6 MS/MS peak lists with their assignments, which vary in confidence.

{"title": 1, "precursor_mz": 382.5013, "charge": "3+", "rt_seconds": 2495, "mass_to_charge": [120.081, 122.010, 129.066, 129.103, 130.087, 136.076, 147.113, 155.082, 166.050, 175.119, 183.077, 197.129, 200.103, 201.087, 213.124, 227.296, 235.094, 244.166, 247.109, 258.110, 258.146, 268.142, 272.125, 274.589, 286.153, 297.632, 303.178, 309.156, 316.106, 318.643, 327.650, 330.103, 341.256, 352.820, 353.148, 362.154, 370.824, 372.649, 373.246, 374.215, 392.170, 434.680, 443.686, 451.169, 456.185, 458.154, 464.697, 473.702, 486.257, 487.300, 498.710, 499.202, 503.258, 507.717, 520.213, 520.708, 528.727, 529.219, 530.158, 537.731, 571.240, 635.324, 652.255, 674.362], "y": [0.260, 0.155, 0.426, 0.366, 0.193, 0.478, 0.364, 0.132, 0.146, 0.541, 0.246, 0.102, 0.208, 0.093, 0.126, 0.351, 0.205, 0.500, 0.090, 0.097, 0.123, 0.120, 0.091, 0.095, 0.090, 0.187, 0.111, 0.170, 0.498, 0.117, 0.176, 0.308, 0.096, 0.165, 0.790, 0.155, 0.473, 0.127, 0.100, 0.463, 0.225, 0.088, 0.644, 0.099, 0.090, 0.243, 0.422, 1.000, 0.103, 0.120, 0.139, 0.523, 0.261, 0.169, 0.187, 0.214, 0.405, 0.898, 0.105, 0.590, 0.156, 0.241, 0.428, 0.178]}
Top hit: AQYEEIAQR + a calcium ion in place of two protons (+37.947 Da) (site open), probability 90%
Interpreted peaks:
y7 2+: 473.70
y8-NH3 2+: 529.22
y8 2+: 537.73
y1: 175.12
immonium Y: 136.08
y3: 374.22
y7-H2O 2+: 464.70
y8-H2O 2+: 528.73
b2-NH3: 183.08
y6 2+: 392.17
b2: 200.10
y4: 487.30
y2: 303.18
b4: 530.16
y2-NH3: 286.15

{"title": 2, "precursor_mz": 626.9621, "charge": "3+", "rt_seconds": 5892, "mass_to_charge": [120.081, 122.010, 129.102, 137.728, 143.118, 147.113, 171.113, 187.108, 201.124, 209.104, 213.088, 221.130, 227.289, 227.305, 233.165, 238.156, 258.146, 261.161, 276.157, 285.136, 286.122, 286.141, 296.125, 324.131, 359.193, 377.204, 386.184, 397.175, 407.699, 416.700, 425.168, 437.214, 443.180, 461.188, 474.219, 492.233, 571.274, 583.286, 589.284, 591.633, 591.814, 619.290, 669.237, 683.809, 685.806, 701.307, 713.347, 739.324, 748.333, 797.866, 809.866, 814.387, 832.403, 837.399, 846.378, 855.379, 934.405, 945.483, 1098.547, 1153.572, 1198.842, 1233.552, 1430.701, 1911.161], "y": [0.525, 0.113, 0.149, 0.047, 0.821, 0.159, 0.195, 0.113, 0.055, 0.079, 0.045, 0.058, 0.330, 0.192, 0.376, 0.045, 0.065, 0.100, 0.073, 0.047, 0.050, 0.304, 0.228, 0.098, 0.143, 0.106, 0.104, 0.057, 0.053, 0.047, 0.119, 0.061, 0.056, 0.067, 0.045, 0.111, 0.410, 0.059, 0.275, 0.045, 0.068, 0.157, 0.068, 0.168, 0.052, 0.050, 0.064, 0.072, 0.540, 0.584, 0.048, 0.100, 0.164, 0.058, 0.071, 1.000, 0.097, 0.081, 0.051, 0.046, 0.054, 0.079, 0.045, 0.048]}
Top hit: no peptide assigned

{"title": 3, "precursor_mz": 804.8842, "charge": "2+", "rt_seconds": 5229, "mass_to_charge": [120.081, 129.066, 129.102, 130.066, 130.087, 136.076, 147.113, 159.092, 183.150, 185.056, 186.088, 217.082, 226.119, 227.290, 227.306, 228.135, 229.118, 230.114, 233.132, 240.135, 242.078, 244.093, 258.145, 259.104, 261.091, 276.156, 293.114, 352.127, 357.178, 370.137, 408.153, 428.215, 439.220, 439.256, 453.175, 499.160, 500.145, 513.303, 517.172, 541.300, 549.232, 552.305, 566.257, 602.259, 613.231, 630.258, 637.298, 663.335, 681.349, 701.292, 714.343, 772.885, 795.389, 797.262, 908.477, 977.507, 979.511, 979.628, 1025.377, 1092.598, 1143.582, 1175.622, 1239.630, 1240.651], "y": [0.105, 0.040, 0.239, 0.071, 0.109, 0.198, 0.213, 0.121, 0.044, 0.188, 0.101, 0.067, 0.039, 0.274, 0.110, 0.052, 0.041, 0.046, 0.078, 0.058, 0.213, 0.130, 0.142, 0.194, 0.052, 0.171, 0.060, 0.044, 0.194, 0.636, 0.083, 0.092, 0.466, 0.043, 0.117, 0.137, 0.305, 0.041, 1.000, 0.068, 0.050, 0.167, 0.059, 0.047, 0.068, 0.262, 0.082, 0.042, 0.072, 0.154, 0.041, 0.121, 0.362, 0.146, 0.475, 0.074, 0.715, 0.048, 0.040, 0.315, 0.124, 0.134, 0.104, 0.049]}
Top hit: SN[-17.0265]GQM[+15.9949]LAINEIYEK, probability 55% or SNGQ[-17.0265]M[+15.9949]LAINEIYEK, probability 20%
These differ only in where the modification sits.
Interpreted peaks for the leading candidate:
b5: 517.17
y8: 979.51
b4: 370.14
y7: 908.48
y3: 439.22
y6: 795.39
y9: 1092.60
b5-NH3: 500.15
b6: 630.26
y1-H2O: 129.10
y1: 147.11
b3: 242.08
immonium Y: 136.08
internal INE: 357.18
b2: 185.06
y2: 276.16
y4: 552.31
b7: 701.29
y2-H2O: 258.15
b5-H2O: 499.16
internal NE: 244.09
prec-CH4SO 2+: 772.89
b5-CH4SO: 453.18
y1-NH3: 130.09
y10: 1239.63
internal GQ: 186.09
internal AINE: 428.22
b7-CH4SO: 637.30
y5: 681.35
b6-NH3: 613.23
internal YE: 293.11
b6-CH4SO: 566.26
internal IN: 228.14
a6: 602.26
b4-H2O: 352.13
y5-H2O: 663.34

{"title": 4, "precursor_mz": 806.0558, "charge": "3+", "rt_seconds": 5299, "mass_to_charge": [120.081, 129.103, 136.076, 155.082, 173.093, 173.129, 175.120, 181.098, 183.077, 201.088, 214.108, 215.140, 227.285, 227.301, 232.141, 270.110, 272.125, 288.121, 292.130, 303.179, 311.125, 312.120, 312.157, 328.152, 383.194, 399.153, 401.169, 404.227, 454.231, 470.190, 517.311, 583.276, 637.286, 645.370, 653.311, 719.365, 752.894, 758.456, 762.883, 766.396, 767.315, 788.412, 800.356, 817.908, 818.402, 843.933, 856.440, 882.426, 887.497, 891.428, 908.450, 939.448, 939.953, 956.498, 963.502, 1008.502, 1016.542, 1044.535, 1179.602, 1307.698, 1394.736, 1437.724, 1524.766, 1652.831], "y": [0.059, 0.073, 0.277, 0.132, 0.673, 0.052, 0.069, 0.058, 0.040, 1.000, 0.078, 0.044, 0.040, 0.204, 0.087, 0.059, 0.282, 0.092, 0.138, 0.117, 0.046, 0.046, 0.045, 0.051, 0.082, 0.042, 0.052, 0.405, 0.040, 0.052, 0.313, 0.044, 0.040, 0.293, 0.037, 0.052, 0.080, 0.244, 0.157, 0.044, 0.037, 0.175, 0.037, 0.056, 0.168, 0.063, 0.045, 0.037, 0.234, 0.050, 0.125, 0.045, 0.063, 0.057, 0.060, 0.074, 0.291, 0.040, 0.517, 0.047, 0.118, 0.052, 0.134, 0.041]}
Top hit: AEAESWYQTK[+43.0058]YEELQITAGR, probability 35%
Interpreted peaks:
b2: 201.09
a2: 173.09
y10: 1179.60
y4: 404.23
y5: 517.31
y6: 645.37
y9: 1016.54
b3: 272.13
immonium Y: 136.08
y7: 758.46
y8: 887.50
internal YQ: 292.13
y3: 303.18
internal AES: 288.12
y2: 232.14
y16 2+: 1008.50
y1: 175.12
internal AES-H2O: 270.11
b4: 401.17
b5-H2O: 470.19
internal IT: 215.14
b2-H2O: 183.08

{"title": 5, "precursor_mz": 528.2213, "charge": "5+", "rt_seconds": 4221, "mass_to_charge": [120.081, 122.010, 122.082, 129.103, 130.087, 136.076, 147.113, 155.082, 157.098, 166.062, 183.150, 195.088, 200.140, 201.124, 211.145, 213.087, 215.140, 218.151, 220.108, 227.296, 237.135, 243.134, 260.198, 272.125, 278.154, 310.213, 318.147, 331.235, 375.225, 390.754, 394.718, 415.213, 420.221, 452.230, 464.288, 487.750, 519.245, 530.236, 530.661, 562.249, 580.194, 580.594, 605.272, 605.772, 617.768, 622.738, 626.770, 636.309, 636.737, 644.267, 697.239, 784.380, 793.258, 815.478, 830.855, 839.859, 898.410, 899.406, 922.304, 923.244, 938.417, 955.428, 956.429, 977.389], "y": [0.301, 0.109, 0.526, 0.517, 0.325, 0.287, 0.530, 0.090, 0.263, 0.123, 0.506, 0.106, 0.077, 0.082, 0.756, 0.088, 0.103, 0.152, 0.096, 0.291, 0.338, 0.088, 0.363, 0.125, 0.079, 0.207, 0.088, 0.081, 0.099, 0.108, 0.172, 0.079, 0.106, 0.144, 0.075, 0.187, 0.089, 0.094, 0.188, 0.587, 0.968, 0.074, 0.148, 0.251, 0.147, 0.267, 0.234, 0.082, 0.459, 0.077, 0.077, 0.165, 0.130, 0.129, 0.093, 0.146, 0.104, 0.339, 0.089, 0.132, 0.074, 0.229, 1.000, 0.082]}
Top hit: VHK[+58.0055]EC[+45.9877]C[+45.9877]HGDLLEC[+45.9877]ADDRADLAK, probability 70%
Interpreted peaks:
b9 2+: 580.19
y10 2+: 562.25
y1: 147.11
y1-H2O: 129.10
b10 2+: 636.74
b2: 237.14
y1-NH3: 130.09
y11 2+: 626.77
y9 2+: 487.75
y7 2+: 394.72
y2: 218.15
y11-H2O 2+: 617.77
y8 2+: 452.23
y2-NH3: 201.12
y3: 331.24
y2-H2O: 200.14

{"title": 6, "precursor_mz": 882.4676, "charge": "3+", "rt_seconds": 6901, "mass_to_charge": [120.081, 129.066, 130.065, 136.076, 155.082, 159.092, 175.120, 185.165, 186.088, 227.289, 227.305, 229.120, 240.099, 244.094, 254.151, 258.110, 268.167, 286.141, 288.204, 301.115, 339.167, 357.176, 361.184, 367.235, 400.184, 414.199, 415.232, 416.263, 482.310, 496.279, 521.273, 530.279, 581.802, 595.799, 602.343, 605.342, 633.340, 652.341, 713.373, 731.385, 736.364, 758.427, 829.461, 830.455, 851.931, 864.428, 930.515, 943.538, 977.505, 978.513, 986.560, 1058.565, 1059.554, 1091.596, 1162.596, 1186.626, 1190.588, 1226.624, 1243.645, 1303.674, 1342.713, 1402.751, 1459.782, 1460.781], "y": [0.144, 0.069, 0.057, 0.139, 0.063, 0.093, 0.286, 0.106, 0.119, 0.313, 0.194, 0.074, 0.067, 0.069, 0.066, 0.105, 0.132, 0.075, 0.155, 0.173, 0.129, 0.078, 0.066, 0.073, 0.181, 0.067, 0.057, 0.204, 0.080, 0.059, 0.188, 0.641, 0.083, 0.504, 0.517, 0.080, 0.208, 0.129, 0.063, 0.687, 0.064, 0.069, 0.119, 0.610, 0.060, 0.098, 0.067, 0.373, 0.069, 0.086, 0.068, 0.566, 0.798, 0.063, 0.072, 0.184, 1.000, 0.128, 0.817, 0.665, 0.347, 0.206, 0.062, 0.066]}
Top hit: [+26.0157]-LQVEHPVTEMIVGQDLVEWQIR, probability 75%
Interpreted peaks:
b10: 1190.59
y10: 1243.65
b9: 1059.55
y5: 731.39
b11: 1303.67
b9 2+: 530.28
y6: 830.46
y8: 1058.57
y4: 602.34
b10 2+: 595.80
y7: 943.54
y11: 1342.71
y1: 175.12
b5: 633.34
b12: 1402.75
y3: 416.26
b9-H2O 2+: 521.27
y9: 1186.63
internal VGQD: 400.18
internal GQD: 301.12
y2: 288.20
b2: 268.17
internal QVE-H2O: 339.17
b11 2+: 652.34
y10-NH3: 1226.62
internal GQ: 186.09
b7: 829.46
immonium W: 159.09
a5: 605.34
internal QVE: 357.18
internal VE: 229.12
b3: 367.24
a10: 1162.60
internal QD: 244.09
internal GQDL: 414.20
b8: 930.52
b15 2+: 851.93
b4: 496.28
b7 2+: 415.23

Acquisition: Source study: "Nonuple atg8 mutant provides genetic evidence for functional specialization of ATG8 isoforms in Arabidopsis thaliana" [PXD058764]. Organism of origin: Arabidopsis thaliana. Conditions of this sample: strain: Col-0; material: seedlings, 7-day-old; extract: streptavidin pull-down of biotinylated proteins, on-bead trypsin digest. Digest: trypsin. Recorded with HCD fragmentation (instrument: Orbitrap Exploris 480).